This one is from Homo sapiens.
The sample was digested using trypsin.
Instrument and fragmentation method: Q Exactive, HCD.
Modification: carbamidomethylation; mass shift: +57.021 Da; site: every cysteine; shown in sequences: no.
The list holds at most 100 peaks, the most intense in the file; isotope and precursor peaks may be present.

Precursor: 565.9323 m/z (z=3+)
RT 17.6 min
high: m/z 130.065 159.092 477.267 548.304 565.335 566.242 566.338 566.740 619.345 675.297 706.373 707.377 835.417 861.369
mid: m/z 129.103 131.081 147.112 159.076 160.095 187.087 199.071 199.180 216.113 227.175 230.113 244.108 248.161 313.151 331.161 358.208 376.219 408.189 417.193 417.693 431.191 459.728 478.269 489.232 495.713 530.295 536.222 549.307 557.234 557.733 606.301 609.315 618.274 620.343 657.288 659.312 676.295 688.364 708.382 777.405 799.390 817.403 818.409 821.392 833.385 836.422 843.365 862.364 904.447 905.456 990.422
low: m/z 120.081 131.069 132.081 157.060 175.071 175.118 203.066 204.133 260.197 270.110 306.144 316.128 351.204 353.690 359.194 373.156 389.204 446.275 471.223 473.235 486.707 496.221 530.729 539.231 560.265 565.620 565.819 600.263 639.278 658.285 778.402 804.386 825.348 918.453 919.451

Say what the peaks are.
147.11 = y(1) +K; 248.16 = y(2) +T; 376.22 = y(3) +Q; 477.27 = y(4) +T; 548.30 = y(5) +A; 619.35 = y(6) +A; 706.37 = y(7) +S; 353.69 = y(7)++; 835.42 = y(8) +E; 203.07 = b(2) +SD; 331.16 = b(3) +K; 489.23 = b(5) +GT; 618.27 = b(6) +E; 675.30 = b(7) +G; 861.37 = b(8) +W; 431.19 = b(8)++; 990.42 = b(9) +E; 495.71 = b(9)++; 539.23 = b(10)++ +S; 129.10 = y(1)-H2O; 358.21 = y(3)-H2O; 359.19 = y(3)-NH3; 530.30 = y(5)-H2O; 688.36 = y(7)-H2O; 817.40 = y(8)-H2O; 313.15 = b(3)-H2O; 471.22 = b(5)-H2O; 600.26 = b(6)-H2O; 657.29 = b(7)-H2O; 843.37 = b(8)-H2O; 486.71 = b(9)-H2O++; 175.07 = a(2); 833.39 = a(8); 131.08 = internal GT-CO; 159.08 = internal GT; 216.11 = internal GW-CO; 230.11 = internal TQ; 244.11 = internal GW; 316.13 = internal WE; 159.09 = immonium W; 160.10 = immonium W isotope; 478.27 = y(4) isotope; 549.31 = y(5) isotope; 620.34 = y(6) isotope; 676.30 = b(7) isotope; 707.38 = y(7) isotope; 708.38 = y(7) 2nd isotope; 818.41 = y(8)-H2O isotope; 836.42 = y(8) isotope

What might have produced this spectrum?
SDKGTEGWESAATQTK (prob. 99%)
Apparently also in the isolation window: SDHRLPAPSQCALSR/3 at m/z 565.62, with 175.12 = y(1); 446.28 = y(4); 606.30 = y(5); 609.32 = b(5); 777.41 = b(7); 821.39 = y(7); 918.45 = y(8)